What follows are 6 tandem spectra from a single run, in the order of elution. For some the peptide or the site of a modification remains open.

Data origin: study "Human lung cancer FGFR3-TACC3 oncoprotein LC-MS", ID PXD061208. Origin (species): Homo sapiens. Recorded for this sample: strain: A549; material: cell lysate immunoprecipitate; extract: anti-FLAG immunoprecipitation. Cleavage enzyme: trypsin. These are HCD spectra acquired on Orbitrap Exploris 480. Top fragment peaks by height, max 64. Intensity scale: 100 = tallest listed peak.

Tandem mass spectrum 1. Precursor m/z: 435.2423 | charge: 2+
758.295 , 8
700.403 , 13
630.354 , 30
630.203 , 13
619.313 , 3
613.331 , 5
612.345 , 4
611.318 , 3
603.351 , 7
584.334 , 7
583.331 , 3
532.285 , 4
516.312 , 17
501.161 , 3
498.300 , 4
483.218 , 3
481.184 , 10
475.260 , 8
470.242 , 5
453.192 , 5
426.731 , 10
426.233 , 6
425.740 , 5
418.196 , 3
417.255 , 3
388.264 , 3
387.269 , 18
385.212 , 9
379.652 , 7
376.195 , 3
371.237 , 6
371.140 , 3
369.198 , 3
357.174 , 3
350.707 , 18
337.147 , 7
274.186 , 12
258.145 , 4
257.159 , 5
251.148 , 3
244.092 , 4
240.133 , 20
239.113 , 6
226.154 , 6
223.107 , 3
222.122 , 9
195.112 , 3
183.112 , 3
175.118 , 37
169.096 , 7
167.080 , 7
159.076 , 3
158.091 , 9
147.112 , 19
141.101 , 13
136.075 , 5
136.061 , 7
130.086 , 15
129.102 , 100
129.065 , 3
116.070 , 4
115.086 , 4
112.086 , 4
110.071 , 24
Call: [Glu->pyro-Glu]-EKNELVR (medium)
What each peak is:
758.295 , 8 "?"
700.403 , 13 "?"
630.354 , 30 "y5+"
630.203 , 13 "?"
619.313 , 3 "?"
613.331 , 5 "y5-NH3+"
612.345 , 4 "y5-H2O+"
611.318 , 3 "?"
603.351 , 7 "?"
584.334 , 7 "?"
583.331 , 3 "?"
532.285 , 4 "?"
516.312 , 17 "y4+"
501.161 , 3 "?"
498.300 , 4 "y4-H2O+"
483.218 , 3 "b4+"
481.184 , 10 "?"
475.260 , 8 "?"
470.242 , 5 "?"
453.192 , 5 "?"
426.731 , 10 "precursor-NH3++"
426.233 , 6 "precursor-H2O++"
425.740 , 5 "?"
418.196 , 3 "?"
417.255 , 3 "?"
388.264 , 3 "?"
387.269 , 18 "y3+"
385.212 , 9 "?"
379.652 , 7 "?"
376.195 , 3 "?"
371.237 , 6 "?"
371.140 , 3 "?"
369.198 , 3 "?"
357.174 , 3 "int NEL"
350.707 , 18 "?"
337.147 , 7 "b3-NH3+"
274.186 , 12 "y2+"
258.145 , 4 "?"
257.159 , 5 "y2-NH3+"
251.148 , 3 "?"
244.092 , 4 "?"
240.133 , 20 "b2+"
239.113 , 6 "?"
226.154 , 6 "?"
223.107 , 3 "b2-NH3+"
222.122 , 9 "b2-H2O+"
195.112 , 3 "?"
183.112 , 3 "?"
175.118 , 37 "y1+"
169.096 , 7 "?"
167.080 , 7 "?"
159.076 , 3 "?"
158.091 , 9 "y1-NH3+"
147.112 , 19 "?"
141.101 , 13 "?"
136.075 , 5 "?"
136.061 , 7 "?"
130.086 , 15 "?"
129.102 , 100 "?"
129.065 , 3 "?"
116.070 , 4 "?"
115.086 , 4 "?"
112.086 , 4 "R-NH3 immonium"
110.071 , 24 "?"

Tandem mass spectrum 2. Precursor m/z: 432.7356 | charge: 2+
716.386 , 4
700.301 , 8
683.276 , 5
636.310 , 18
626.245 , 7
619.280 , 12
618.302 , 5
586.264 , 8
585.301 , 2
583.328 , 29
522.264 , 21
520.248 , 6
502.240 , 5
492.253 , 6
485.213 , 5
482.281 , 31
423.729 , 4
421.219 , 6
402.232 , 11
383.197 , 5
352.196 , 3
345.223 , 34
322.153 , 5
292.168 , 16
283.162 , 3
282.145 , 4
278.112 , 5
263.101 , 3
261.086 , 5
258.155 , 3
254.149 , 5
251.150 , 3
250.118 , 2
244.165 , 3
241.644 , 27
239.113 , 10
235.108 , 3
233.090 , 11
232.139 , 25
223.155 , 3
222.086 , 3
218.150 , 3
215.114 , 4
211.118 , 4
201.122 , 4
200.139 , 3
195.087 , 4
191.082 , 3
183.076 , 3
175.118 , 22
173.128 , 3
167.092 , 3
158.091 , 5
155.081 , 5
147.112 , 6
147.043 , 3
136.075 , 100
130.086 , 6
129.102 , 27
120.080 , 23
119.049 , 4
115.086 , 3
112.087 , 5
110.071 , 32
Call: [Glu->pyro-Glu]-EAVTHIGR (low) / PGIDHLGR (very low)
What each peak is (best match):
716.386 , 4 "?"
700.301 , 8 "?"
683.276 , 5 "?"
636.310 , 18 "?"
626.245 , 7 "?"
619.280 , 12 "?"
618.302 , 5 "?"
586.264 , 8 "?"
585.301 , 2 "?"
583.328 , 29 "y5+"
522.264 , 21 "?"
520.248 , 6 "b5+"
502.240 , 5 "b5-H2O+"
492.253 , 6 "a5+"
485.213 , 5 "?"
482.281 , 31 "y4+"
423.729 , 4 "precursor-H2O++"
421.219 , 6 "?"
402.232 , 11 "?"
383.197 , 5 "?"
352.196 , 3 "int THI"
345.223 , 34 "y3+"
322.153 , 5 "?"
292.168 , 16 "y5++"
283.162 , 3 "y5-H2O++"
282.145 , 4 "b3+"
278.112 , 5 "?"
263.101 , 3 "?"
261.086 , 5 "?"
258.155 , 3 "?"
254.149 , 5 "a3+"
251.150 , 3 "int HI"
250.118 , 2 "?"
244.165 , 3 "?"
241.644 , 27 "y4++"
239.113 , 10 "int TH"
235.108 , 3 "?"
233.090 , 11 "?"
232.139 , 25 "y2+"
223.155 , 3 "int HI-CO"
222.086 , 3 "?"
218.150 , 3 "?"
215.114 , 4 "y2-NH3+"
211.118 , 4 "int TH-CO"
201.122 , 4 "int VT"
200.139 , 3 "?"
195.087 , 4 "?"
191.082 , 3 "?"
183.076 , 3 "b2+"
175.118 , 22 "y1+"
173.128 , 3 "int VT-CO"
167.092 , 3 "?"
158.091 , 5 "y1-NH3+"
155.081 , 5 "a2+"
147.112 , 6 "?"
147.043 , 3 "?"
136.075 , 100 "?"
130.086 , 6 "?"
129.102 , 27 "?"
120.080 , 23 "?"
119.049 , 4 "?"
115.086 , 3 "?"
112.087 , 5 "R-NH3 immonium"
110.071 , 32 "H immonium"

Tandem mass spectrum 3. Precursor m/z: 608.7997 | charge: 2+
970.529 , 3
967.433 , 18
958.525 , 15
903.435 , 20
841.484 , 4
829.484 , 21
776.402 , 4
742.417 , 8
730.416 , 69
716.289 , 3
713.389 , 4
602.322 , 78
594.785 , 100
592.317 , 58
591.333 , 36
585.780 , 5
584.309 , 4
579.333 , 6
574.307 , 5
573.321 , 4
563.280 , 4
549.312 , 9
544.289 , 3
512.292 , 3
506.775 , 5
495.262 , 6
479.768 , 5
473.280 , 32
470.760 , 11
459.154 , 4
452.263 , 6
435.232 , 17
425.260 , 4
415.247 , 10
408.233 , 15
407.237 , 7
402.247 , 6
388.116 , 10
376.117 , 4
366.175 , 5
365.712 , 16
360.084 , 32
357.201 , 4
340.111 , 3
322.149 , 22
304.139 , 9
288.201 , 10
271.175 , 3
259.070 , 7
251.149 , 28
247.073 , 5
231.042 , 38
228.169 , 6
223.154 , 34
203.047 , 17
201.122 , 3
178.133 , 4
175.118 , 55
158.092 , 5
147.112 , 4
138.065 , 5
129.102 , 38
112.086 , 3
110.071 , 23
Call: M[Oxidation]E[Dehydrated]EVKEANIR (fairly high)
Mods: oxidation on M1 and dehydration on E2 | Matched intensity: 37% | Residues the ladder does not order: M1-E2
What each peak is:
970.529 , 3 "?"
967.433 , 18 "?"
958.525 , 15 "y8+"
903.435 , 20 "?"
841.484 , 4 "?"
829.484 , 21 "y7+"
776.402 , 4 "?"
742.417 , 8 "?"
730.416 , 69 "y6+"
716.289 , 3 "?"
713.389 , 4 "y6-NH3+"
602.322 , 78 "y5+"
594.785 , 100 "?"
592.317 , 58 "?"
591.333 , 36 "?"
585.780 , 5 "?"
584.309 , 4 "y5-H2O+"
579.333 , 6 "?"
574.307 , 5 "?"
573.321 , 4 "?"
563.280 , 4 "?"
549.312 , 9 "?"
544.289 , 3 "?"
512.292 , 3 "?"
506.775 , 5 "?"
495.262 , 6 "?"
479.768 , 5 "y8++"
473.280 , 32 "y4+"
470.760 , 11 "y8-H2O++"
459.154 , 4 "?"
452.263 , 6 "?"
435.232 , 17 "?"
425.260 , 4 "?"
415.247 , 10 "y7++"
408.233 , 15 "?"
407.237 , 7 "?"
402.247 , 6 "y3+"
388.116 , 10 "b3+"
376.117 , 4 "?"
366.175 , 5 "?"
365.712 , 16 "y6++"
360.084 , 32 "?"
357.201 , 4 "y6-NH3++"
340.111 , 3 "?"
322.149 , 22 "?"
304.139 , 9 "?"
288.201 , 10 "y2+"
271.175 , 3 "y2-NH3+"
259.070 , 7 "b2+"
251.149 , 28 "?"
247.073 , 5 "?"
231.042 , 38 "?"
228.169 , 6 "?"
223.154 , 34 "?"
203.047 , 17 "?"
201.122 , 3 "?"
178.133 , 4 "?"
175.118 , 55 "y1+"
158.092 , 5 "y1-NH3+"
147.112 , 4 "?"
138.065 , 5 "?"
129.102 , 38 "?"
112.086 , 3 "R-NH3 immonium"
110.071 , 23 "?"

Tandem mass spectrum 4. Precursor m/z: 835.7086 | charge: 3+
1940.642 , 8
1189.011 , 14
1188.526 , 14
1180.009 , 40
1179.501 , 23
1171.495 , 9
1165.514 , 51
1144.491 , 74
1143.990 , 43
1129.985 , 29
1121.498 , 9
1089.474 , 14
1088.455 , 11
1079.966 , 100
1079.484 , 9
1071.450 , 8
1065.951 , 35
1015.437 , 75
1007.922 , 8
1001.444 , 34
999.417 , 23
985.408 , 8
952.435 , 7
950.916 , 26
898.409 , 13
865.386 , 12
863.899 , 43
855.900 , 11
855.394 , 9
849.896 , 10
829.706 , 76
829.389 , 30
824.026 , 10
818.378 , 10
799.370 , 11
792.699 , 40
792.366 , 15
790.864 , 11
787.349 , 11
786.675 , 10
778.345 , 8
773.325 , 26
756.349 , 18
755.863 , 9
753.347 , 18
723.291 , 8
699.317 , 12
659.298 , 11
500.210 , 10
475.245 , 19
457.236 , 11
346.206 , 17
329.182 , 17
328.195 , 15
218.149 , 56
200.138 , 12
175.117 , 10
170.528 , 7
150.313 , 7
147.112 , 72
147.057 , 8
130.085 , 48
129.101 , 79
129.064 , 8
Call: EGMRANNPEQNRLSEC[+71.0371]EEQAK picked at isotope +1 (fairly high)
What each peak is:
1940.642 , 8 "?"
1189.011 , 14 "?"
1188.526 , 14 "?"
1180.009 , 40 "b20++ M+1"
1179.501 , 23 "b20++"
1171.495 , 9 "?"
1165.514 , 51 "?"
1144.491 , 74 "b19++ M+1"
1143.990 , 43 "b19++"
1129.985 , 29 "?"
1121.498 , 9 "?"
1089.474 , 14 "y9-H2O+"
1088.455 , 11 "?"
1079.966 , 100 "b18++"
1079.484 , 9 "?"
1071.450 , 8 "b18-NH3++"
1065.951 , 35 "?"
1015.437 , 75 "b17++"
1007.922 , 8 "?"
1001.444 , 34 "?"
999.417 , 23 "b9+"
985.408 , 8 "?"
952.435 , 7 "?"
950.916 , 26 "b16++"
898.409 , 13 "?"
865.386 , 12 "?"
863.899 , 43 "b15++"
855.900 , 11 "b15-NH3++ M+1"
855.394 , 9 "b15-NH3++"
849.896 , 10 "?"
829.706 , 76 "precursor-NH3+++"
829.389 , 30 "?"
824.026 , 10 "?"
818.378 , 10 "?"
799.370 , 11 "b14++"
792.699 , 40 "y20+++ M+1"
792.366 , 15 "y20+++"
790.864 , 11 "b14-NH3++"
787.349 , 11 "?"
786.675 , 10 "?"
778.345 , 8 "y6+"
773.325 , 26 "b7+"
756.349 , 18 "?"
755.863 , 9 "b13++"
753.347 , 18 "y12++"
723.291 , 8 "?"
699.317 , 12 "b12++"
659.298 , 11 "b6+"
500.210 , 10 "b9++"
475.245 , 19 "y4+"
457.236 , 11 "y4-H2O+"
346.206 , 17 "y3+"
329.182 , 17 "y3-NH3+"
328.195 , 15 "y3-H2O+"
218.149 , 56 "y2+"
200.138 , 12 "y2-H2O+"
175.117 , 10 "?"
170.528 , 7 "?"
150.313 , 7 "?"
147.112 , 72 "y1+"
147.057 , 8 "?"
130.085 , 48 "y1-NH3+"
129.101 , 79 "y1-H2O+"
129.064 , 8 "?"

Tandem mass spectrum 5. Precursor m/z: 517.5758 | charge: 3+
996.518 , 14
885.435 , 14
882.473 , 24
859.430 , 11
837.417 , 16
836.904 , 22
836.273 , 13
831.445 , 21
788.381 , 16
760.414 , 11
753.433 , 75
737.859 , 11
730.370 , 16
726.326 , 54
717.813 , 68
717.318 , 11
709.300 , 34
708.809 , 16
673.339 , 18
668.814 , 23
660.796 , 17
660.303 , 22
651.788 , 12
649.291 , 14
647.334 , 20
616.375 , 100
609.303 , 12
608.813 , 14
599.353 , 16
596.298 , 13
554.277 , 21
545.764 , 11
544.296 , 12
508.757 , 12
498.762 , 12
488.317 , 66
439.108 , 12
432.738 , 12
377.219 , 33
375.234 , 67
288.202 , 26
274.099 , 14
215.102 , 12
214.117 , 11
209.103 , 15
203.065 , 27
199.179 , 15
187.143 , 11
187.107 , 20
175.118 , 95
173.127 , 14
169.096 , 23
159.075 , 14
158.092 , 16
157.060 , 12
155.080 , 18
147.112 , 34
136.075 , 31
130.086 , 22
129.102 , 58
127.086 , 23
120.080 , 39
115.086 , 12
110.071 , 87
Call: VDNDE[Dehydrated]NEHQLSLR (medium) / VDND[Dehydrated]ENEHQLSLR (very low)
What each peak is (best match):
996.518 , 14 "y8+"
885.435 , 14 "?"
882.473 , 24 "y7+"
859.430 , 11 "?"
837.417 , 16 "?"
836.904 , 22 "?"
836.273 , 13 "?"
831.445 , 21 "?"
788.381 , 16 "?"
760.414 , 11 "?"
753.433 , 75 "y6+"
737.859 , 11 "?"
730.370 , 16 "?"
726.326 , 54 "y12++"
717.813 , 68 "y12-NH3++"
717.318 , 11 "y12-H2O++"
709.300 , 34 "?"
708.809 , 16 "?"
673.339 , 18 "?"
668.814 , 23 "y11++"
660.796 , 17 "?"
660.303 , 22 "y11-NH3++"
651.788 , 12 "?"
649.291 , 14 "?"
647.334 , 20 "?"
616.375 , 100 "y5+"
609.303 , 12 "?"
608.813 , 14 "?"
599.353 , 16 "y5-NH3+"
596.298 , 13 "?"
554.277 , 21 "y9++"
545.764 , 11 "y9-NH3++"
544.296 , 12 "?"
508.757 , 12 "?"
498.762 , 12 "y8++"
488.317 , 66 "y4+"
439.108 , 12 "?"
432.738 , 12 "y7-H2O++"
377.219 , 33 "y6++"
375.234 , 67 "y3+"
288.202 , 26 "y2+"
274.099 , 14 "?"
215.102 , 12 "b2+"
214.117 , 11 "?"
209.103 , 15 "?"
203.065 , 27 "?"
199.179 , 15 "?"
187.143 , 11 "?"
187.107 , 20 "a2+"
175.118 , 95 "y1+"
173.127 , 14 "?"
169.096 , 23 "?"
159.075 , 14 "?"
158.092 , 16 "y1-NH3+"
157.060 , 12 "?"
155.080 , 18 "?"
147.112 , 34 "?"
136.075 , 31 "?"
130.086 , 22 "?"
129.102 , 58 "?"
127.086 , 23 "?"
120.080 , 39 "?"
115.086 , 12 "?"
110.071 , 87 "H immonium"

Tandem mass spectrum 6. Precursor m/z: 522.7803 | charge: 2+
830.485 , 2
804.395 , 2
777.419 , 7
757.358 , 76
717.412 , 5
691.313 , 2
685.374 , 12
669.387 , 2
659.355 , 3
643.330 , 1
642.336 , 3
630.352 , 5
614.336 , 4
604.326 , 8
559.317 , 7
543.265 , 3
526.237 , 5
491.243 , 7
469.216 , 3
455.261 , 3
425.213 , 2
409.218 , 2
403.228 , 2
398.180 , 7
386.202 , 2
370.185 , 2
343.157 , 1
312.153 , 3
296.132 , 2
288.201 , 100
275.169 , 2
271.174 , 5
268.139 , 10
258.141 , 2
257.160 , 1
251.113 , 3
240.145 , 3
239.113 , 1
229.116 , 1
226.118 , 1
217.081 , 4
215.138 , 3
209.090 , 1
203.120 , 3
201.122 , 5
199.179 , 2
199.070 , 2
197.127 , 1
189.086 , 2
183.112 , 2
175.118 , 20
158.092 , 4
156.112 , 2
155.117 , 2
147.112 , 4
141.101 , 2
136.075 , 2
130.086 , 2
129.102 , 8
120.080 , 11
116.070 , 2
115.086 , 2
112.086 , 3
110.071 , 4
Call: [Glu->pyro-Glu]-ERFAGVDIR (medium)
What each peak is:
830.485 , 2 "?"
804.395 , 2 "?"
777.419 , 7 "y7+"
757.358 , 76 "b7+"
717.412 , 5 "?"
691.313 , 2 "?"
685.374 , 12 "?"
669.387 , 2 "?"
659.355 , 3 "?"
643.330 , 1 "?"
642.336 , 3 "b6+"
630.352 , 5 "y6+"
614.336 , 4 "a6+"
604.326 , 8 "?"
559.317 , 7 "y5+"
543.265 , 3 "b5+"
526.237 , 5 "b5-NH3+"
491.243 , 7 "?"
469.216 , 3 "b4-NH3+"
455.261 , 3 "?"
425.213 , 2 "?"
409.218 , 2 "?"
403.228 , 2 "y3+"
398.180 , 7 "b3-NH3+"
386.202 , 2 "y3-NH3+"
370.185 , 2 "?"
343.157 , 1 "int AGVD"
312.153 , 3 "?"
296.132 , 2 "?"
288.201 , 100 "y2+"
275.169 , 2 "?"
271.174 , 5 "y2-NH3+"
268.139 , 10 "b2+"
258.141 , 2 "?"
257.160 , 1 "?"
251.113 , 3 "b2-NH3+"
240.145 , 3 "a2+"
239.113 , 1 "?"
229.116 , 1 "int DI"
226.118 , 1 "?"
217.081 , 4 "?"
215.138 , 3 "?"
209.090 , 1 "?"
203.120 , 3 "?"
201.122 , 5 "int DI-CO"
199.179 , 2 "?"
199.070 , 2 "?"
197.127 , 1 "?"
189.086 , 2 "?"
183.112 , 2 "?"
175.118 , 20 "y1+"
158.092 , 4 "y1-NH3+"
156.112 , 2 "?"
155.117 , 2 "?"
147.112 , 4 "?"
141.101 , 2 "?"
136.075 , 2 "?"
130.086 , 2 "?"
129.102 , 8 "?"
120.080 , 11 "F immonium"
116.070 , 2 "?"
115.086 , 2 "?"
112.086 , 3 "R-NH3 immonium"
110.071 , 4 "?"